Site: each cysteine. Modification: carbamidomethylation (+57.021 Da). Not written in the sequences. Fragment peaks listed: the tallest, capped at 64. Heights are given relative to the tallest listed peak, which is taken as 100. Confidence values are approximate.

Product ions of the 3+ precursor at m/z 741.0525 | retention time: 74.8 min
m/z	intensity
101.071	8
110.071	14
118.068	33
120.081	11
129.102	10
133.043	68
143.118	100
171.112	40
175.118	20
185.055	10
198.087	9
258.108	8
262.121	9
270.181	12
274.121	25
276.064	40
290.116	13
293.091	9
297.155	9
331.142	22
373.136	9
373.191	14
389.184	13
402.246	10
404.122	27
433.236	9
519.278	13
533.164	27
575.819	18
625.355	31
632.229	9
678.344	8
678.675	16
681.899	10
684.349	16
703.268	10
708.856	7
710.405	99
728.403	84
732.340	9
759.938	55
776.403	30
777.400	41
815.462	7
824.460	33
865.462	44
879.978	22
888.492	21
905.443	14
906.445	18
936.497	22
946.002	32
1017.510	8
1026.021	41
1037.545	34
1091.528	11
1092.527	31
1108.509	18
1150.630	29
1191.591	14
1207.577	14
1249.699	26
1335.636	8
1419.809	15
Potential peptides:
* AVCDQEVGIVLTAHPTQINR (prob. 0.99)
Modified residues: only the fixed ones; Elemental formula: C94H157N29O31S; Error: +1.6 ppm; Backbone bonds with an ion: 15 of 19; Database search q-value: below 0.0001; Order not fixed by the main ion series: A1-V2, P15-Q17, I18-N19
Ion assignments: 175.118: y1, 402.246: y3, 728.403: y6, 865.462: y7, 433.236: y7(2+), 936.497: y8, 1037.545: y9, 519.278: y9(2+), 1150.630: y10, 575.819: y10(2+), 1249.699: y11, 625.355: y11(2+), 681.899: y12(2+), 1419.809: y13, 710.405: y13(2+), 759.938: y14(2+), 824.460: y15(2+), 888.492: y16(2+), 946.002: y17(2+), 1026.021: y18(2+), 684.349: y18(3+), 171.112: b2, 331.142: b3, 703.268: b6, 815.462: y15-H2O(2+), 879.978: y16-NH3(2+), 1017.510: y18-NH3(2+), 143.118: a2, 258.108: QE internal, 270.181: VGI internal, 276.064: CD internal, 373.136: DQE internal, 404.122: CDQ internal, 533.164: CDQE internal, 101.071: Imm-Q, 110.071: Imm-H, 133.043: Imm-C(cam)

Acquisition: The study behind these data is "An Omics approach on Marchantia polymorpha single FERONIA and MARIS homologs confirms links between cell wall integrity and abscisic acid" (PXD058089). The origin of the sample is Marchantia polymorpha. Recorded for this sample: run type: fraction series; material: thallus with rhizoids; pooled conditions: Tak-1, Tak-2, Mpfer-1, Mpmri-1; extract: strong cation exchange fractionation; fraction: SCX fraction 8. Proteins were cut into peptides with trypsin. MS/MS on Q Exactive Plus, fragmentation by HCD.